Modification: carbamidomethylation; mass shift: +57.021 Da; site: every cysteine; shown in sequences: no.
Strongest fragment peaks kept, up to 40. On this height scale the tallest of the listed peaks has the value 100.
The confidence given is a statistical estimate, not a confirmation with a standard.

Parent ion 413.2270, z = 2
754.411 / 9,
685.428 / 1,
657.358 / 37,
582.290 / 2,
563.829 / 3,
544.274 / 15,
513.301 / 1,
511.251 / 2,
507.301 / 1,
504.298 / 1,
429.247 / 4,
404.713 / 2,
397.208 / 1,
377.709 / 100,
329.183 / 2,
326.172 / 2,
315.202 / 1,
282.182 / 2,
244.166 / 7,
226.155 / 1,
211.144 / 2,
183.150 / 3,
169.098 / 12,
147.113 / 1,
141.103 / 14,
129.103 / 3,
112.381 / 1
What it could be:
1. APLDNAPK (0.99)
Modifications: none
Formula: C36H60N10O12
Theoretical neutral mass: 824.4392 Da
Precursor mass error: +0.3 ppm
Matched intensity: 96%
Bond coverage: 7 of 7
Residues whose order the peaks leave open: none
Fragment annotation: y1-H2O (129.103), a2 (141.103), y1 (147.113), b2 (169.098), int(PL-CO) (183.150), int(PL) (211.144), y2-H2O (226.155), y2 (244.166), b3 (282.182), y3 (315.202), int(PLD) (326.172), y6 2+ (329.183), y7 2+ (377.709), b4 (397.208), precursor-NH3 2+ (404.713), y4 (429.247), b5 (511.251), y5 (544.274), b6 (582.290), y6 (657.358), y7 (754.411)

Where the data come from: Source organism: Homo sapiens. Dissociation method: HCD.